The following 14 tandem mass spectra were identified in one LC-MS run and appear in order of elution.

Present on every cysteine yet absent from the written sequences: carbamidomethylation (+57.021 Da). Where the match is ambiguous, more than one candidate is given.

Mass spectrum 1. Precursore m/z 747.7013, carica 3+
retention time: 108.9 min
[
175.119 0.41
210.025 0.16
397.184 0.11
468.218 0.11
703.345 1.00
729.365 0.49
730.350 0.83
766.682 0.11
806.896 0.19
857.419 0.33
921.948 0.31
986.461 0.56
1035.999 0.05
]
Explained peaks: 175.119 y(1) +R, 730.350 y(6), 806.896 y(14) 2+, 857.419 y(15) 2+ +T, 921.948 y(16) 2+ +E, 986.461 y(17) 2+ +E, 1035.999 y(18) 2+ +V
Likeliest peptide: GLVEETGCPREVLANPQSER (0.90)
Elemental formula: C92H153N29O34S
Theoretical neutral mass: 2240.0855 Da
Precursor mass error: -1.5 ppm
Share of listed intensity explained: 58%

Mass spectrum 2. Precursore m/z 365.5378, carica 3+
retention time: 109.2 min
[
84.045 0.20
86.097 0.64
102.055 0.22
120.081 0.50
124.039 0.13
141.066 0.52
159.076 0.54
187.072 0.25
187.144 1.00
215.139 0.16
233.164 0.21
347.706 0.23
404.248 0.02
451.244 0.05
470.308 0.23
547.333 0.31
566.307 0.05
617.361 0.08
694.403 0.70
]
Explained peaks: 547.333 y(4), 694.403 y(5) +F, 347.706 y(5) 2+, 404.248 y(6) 2+ +L, 187.072 b(2) +GE, 159.076 a(2), 187.144 int TL-CO, 215.139 int TL, 451.244 int FFR, 84.045 immonium E-H2O, 86.097 immonium L/I, 102.055 immonium E, 120.081 immonium F
Likeliest peptide: GETLFFRPK (0.98)
Elemental formula: C52H79N13O13
Theoretical neutral mass: 1093.5920 Da
Precursor mass error: -0.4 ppm
Share of listed intensity explained: 80%

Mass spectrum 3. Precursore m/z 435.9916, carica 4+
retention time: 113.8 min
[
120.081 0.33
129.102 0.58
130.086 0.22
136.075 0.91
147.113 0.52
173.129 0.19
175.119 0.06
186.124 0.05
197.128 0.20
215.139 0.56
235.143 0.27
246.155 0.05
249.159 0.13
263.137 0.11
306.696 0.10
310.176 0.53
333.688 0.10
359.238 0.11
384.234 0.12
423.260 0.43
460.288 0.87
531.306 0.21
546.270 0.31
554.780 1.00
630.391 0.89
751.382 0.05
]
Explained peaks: 147.113 y(1) +K, 310.176 y(2) +Y, 423.260 y(3) +I, 384.234 b(3) +LRN, 531.306 b(4) +F, 751.382 b(6) +YG, 554.780 b(9) 2+ +KDN, 129.102 y(1)-H2O, 130.086 y(1)-NH3, 546.270 b(9)-NH3 2+, 186.124 int GK, 120.081 immonium F, 136.075 immonium Y
Likeliest peptide: LRNFYGKDNPLIYK (0.99)
Elemental formula: C82H125N21O21
Theoretical neutral mass: 1739.9359 Da
Precursor mass error: +0.8 ppm
Share of listed intensity explained: 59%

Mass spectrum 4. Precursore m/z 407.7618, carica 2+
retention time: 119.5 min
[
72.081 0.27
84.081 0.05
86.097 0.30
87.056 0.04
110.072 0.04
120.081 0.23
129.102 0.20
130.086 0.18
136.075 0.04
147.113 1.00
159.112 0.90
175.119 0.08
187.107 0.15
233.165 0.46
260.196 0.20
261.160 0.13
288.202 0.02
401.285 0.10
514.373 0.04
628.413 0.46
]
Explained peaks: 175.119 y(1) +R, 288.202 y(2) +L, 401.285 y(3) +L, 514.373 y(4) +L, 628.413 y(5) +N, 187.107 b(2) +SV, 159.112 a(2), 72.081 immonium V, 86.097 immonium L/I, 87.056 immonium N
Likeliest peptide: SVNLLLR (0.99)
Elemental formula: C36H67N11O10
Theoretical neutral mass: 813.5072 Da
Precursor mass error: +2.2 ppm
Share of listed intensity explained: 48%

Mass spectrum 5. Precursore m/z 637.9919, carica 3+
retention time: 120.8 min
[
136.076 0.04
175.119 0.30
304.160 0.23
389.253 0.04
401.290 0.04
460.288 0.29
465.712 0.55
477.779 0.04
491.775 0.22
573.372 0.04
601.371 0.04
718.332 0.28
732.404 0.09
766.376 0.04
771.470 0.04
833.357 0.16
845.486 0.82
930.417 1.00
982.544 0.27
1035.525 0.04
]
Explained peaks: 175.119 y(1) +R, 304.160 y(2) +E, 718.332 y(6), 833.357 y(7) +D, 930.417 y(8) +P, 465.712 y(8) 2+, 732.404 b(6), 845.486 b(7) +L, 982.544 b(8) +H, 491.775 b(8) 2+, 136.076 immonium Y
Likeliest peptide: YRLEGILHPDGEVEER (0.90)
Elemental formula: C83H130N24O28
Theoretical neutral mass: 1910.9486 Da
Precursor mass error: +2.7 ppm
Share of listed intensity explained: 87%

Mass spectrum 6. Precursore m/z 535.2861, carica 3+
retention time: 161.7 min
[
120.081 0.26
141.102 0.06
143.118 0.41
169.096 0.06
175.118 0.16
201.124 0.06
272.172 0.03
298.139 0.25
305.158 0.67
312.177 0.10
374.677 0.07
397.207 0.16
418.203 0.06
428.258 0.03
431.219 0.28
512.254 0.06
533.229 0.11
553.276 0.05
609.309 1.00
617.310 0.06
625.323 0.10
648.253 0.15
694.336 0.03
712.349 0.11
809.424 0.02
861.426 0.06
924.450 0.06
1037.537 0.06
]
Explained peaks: 175.118 y(1) +R, 312.177 y(2) +H, 512.254 y(4) +AE, 609.309 y(5) +P, 305.158 y(5) 2+, 809.424 y(7) +SL, 924.450 y(8) +D, 1037.537 y(9) +L, 143.118 a(2), 141.102 int PA-CO, 169.096 int PA, 201.124 int SL, 298.139 int PAE, 397.207 int PAEV
Likeliest peptide: GLPAEVLDSLPAEHR (0.99)
Elemental formula: C70H114N20O23
Theoretical neutral mass: 1602.8366 Da
Precursor mass error: -0.1 ppm
Share of listed intensity explained: 69%

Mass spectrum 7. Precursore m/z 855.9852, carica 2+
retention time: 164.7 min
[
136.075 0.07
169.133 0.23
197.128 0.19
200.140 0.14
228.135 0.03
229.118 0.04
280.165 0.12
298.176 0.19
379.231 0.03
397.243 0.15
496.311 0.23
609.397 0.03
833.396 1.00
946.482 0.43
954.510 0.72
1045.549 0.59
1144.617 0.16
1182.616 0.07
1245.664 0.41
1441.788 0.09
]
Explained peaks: 833.396 y(7), 946.482 y(8) +I, 1045.549 y(9) +V, 1144.617 y(10) +V, 1245.664 y(11) +T, 1441.788 y(13) +PV, 169.133 int VP-CO, 197.128 int VP, 280.165 int PVT-H2O, 298.176 int PVT, 397.243 int VPVT, 496.311 int PVTVV, 609.397 int PVTVVI
Likeliest peptide: LGVPVTVVIPETTTER (0.90)
Elemental formula: C76H131N19O25
Theoretical neutral mass: 1709.9564 Da
Precursor mass error: -0.3 ppm
Share of listed intensity explained: 78%

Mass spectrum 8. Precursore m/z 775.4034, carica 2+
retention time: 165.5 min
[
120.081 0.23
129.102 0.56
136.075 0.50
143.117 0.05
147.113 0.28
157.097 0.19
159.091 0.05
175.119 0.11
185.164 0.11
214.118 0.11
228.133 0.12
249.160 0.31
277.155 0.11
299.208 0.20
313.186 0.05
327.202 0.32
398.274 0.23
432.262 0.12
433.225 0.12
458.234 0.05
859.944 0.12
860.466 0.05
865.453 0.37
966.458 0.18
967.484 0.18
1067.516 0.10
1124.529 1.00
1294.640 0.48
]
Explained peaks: 147.113 y(1) +K, 432.262 y(3) +WV, 966.458 y(7), 1067.516 y(8) +T, 1124.529 y(9) +G, 1294.640 y(11) +GL, 157.097 b(2) +VG, 313.186 b(4) +VG, 129.102 a(2), 214.118 int GVG, 228.133 int GLG, 327.202 int GVGL, 136.075 immonium Y, 159.091 immonium W
Likeliest peptide: VGVGLGTNYEQWVK (0.99)
Elemental formula: C71H108N18O21
Theoretical neutral mass: 1548.7936 Da
Precursor mass error: -0.9 ppm
Share of listed intensity explained: 64%

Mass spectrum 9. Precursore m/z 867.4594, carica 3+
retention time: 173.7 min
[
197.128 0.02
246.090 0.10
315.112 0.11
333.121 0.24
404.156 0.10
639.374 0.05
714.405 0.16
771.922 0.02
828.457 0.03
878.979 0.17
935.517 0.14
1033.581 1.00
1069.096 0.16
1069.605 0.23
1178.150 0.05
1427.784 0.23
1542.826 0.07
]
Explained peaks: 1427.784 y(16), 714.405 y(16) 2+, 1542.826 y(17) +D, 771.922 y(17) 2+, 828.457 y(18) 2+ +I, 878.979 y(19) 2+ +T, 935.517 y(20) 2+ +I, 1033.581 y(22) 2+ +PV, 1069.096 y(23) 2+ +A, 1178.150 y(25) 2+ +SM, 246.090 b(2) +MN, 333.121 b(3) +S, 315.112 b(3)-H2O, 197.128 int PV, 404.156 int NSMA, 639.374 int PVITID, 1069.605 y(23) 2+ 13C
Likeliest peptide: MNSMAPVITIDGPSGSGKGTVAGLIAR (0.90)
Elemental formula: C110H190N32O36S2
Theoretical neutral mass: 2599.3462 Da
Precursor mass error: +3.9 ppm
Share of listed intensity explained: 100%

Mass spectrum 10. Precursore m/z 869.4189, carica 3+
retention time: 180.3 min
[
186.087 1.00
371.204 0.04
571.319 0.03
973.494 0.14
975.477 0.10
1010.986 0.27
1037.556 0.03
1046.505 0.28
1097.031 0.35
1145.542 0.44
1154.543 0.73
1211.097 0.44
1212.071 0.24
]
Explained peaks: 371.204 y(3) +SHK, 571.319 y(5) +SL, 973.494 y(9), 1145.542 y(11) +GD, 975.477 y(17) 2+, 1010.986 y(18) 2+ +A, 1046.505 y(19) 2+ +A, 1097.031 y(20) 2+ +T, 1154.543 y(21) 2+ +D, 1211.097 y(22) 2+ +I, 186.087 b(2) +GQ
Likeliest peptide: GQIDTAACFRDLLGDSSEVSLSHK (0.90)
Elemental formula: C109H176N32O40S
Theoretical neutral mass: 2605.2442 Da
Precursor mass error: -3.6 ppm
Share of listed intensity explained: 93%

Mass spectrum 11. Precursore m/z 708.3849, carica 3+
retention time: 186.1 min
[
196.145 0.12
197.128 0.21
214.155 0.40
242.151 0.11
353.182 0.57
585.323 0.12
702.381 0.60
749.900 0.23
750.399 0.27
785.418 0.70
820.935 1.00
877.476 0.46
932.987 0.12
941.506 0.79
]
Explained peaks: 585.323 y(10) 2+, 749.900 y(13) 2+ +TLD, 785.418 y(14) 2+ +A, 820.935 y(15) 2+ +A, 877.476 y(16) 2+ +L, 941.506 y(17) 2+ +Q, 242.151 b(2) +QI, 932.987 y(17)-NH3 2+, 353.182 b(3)-NH3, 214.155 a(2), 702.381 p-H2O 3+, 750.399 y(13) 2+ 13C
Likeliest peptide: QIQLAATLDEEGRELLPAR (0.90)
Elemental formula: C91H155N27O31
Theoretical neutral mass: 2122.1382 Da
Precursor mass error: -2.5 ppm
Share of listed intensity explained: 94%

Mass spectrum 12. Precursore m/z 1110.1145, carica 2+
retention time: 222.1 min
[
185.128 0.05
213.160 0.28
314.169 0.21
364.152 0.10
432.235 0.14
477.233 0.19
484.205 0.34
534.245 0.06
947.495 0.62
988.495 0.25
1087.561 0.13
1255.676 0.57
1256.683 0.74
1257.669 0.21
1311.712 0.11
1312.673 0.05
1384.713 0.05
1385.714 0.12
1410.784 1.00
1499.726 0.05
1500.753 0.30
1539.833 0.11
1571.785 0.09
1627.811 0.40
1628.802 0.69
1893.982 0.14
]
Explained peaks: 534.245 y(4), 988.495 y(9), 1087.561 y(10) +V, 1410.784 y(13) +PLL, 1539.833 y(14) +E, 1893.982 y(18), 947.495 y(18) 2+, 213.160 b(2) +IV, 484.205 int PEGAE
Likeliest peptide: IVLPEGAEPLLVQAAAICQAR (0.90)
Elemental formula: C98H167N27O29S
Theoretical neutral mass: 2218.2144 Da
Precursor mass error: +0.0 ppm
Share of listed intensity explained: 42%
Probably mixed in: IAEYLGADEPSLENALVWAR [z=2] - 185.128 b(2), 314.169 b(3), 432.235 y(3), 477.233 b(4), 1255.676 y(11), 1384.713 y(12), 1627.811 y(15)

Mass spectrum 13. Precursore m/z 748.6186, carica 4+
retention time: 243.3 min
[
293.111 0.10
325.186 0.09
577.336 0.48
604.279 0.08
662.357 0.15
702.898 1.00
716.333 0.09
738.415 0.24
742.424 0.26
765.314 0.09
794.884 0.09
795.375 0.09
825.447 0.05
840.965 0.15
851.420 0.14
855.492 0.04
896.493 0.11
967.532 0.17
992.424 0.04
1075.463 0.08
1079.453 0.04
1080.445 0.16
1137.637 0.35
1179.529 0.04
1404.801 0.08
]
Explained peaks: 825.447 y(7), 896.493 y(8) +A, 967.532 y(9) +A, 1137.637 y(11) +GL, 1404.801 y(14) +PGI, 702.898 y(14) 2+, 738.415 y(15) 2+ +A, 716.333 b(6), 992.424 b(8) +FE, 1075.463 b(9)-H2O, 293.111 int YE, 325.186 int PGIG
Likeliest peptide: QLIDDMFETMYEAPGIGLAATQVNVHK (0.90)
Elemental formula: C132H207N33O42S2
Theoretical neutral mass: 2990.4518 Da
Precursor mass error: -2.2 ppm
Share of listed intensity explained: 57%

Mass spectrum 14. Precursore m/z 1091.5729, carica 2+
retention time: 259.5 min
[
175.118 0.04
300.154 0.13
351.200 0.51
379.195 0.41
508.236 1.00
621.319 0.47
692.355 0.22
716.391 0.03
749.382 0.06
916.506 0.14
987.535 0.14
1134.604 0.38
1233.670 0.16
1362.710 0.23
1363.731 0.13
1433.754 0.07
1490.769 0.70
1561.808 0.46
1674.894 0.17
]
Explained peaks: 175.118 y(1) +R, 716.391 y(6), 916.506 y(8) +SL, 987.535 y(9) +A, 1134.604 y(10) +F, 1233.670 y(11) +V, 1362.710 y(12) +E, 1433.754 y(13) +A, 1490.769 y(14) +G, 1561.808 y(15) +A, 1674.894 y(16) +L, 379.195 b(4), 508.236 b(5) +E, 621.319 b(6) +L, 692.355 b(7) +A, 749.382 b(8) +G, 351.200 a(4), 300.154 int GLE
Likeliest peptide: [-17.0265]-QPGLELAGAEVFASLEEALVR (0.99)
Elemental formula: C98H156N24O32
Theoretical neutral mass: 2181.1317 Da
Precursor mass error: -0.2 ppm
Share of listed intensity explained: 98%

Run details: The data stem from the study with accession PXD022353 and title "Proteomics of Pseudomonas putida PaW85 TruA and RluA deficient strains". The biological source of the sample is Pseudomonas putida KT2440. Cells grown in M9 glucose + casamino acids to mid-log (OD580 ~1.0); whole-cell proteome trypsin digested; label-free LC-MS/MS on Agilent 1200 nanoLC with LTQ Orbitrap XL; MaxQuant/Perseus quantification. Recorded for this sample: strain: PaW85 (KT2440 isogenic); material: whole cells; genotype: truA deletion; medium: M9 glucose + casamino acids; time: mid-log phase. Proteins were subjected to digestion with trypsin. Data acquired on LTQ Orbitrap XL.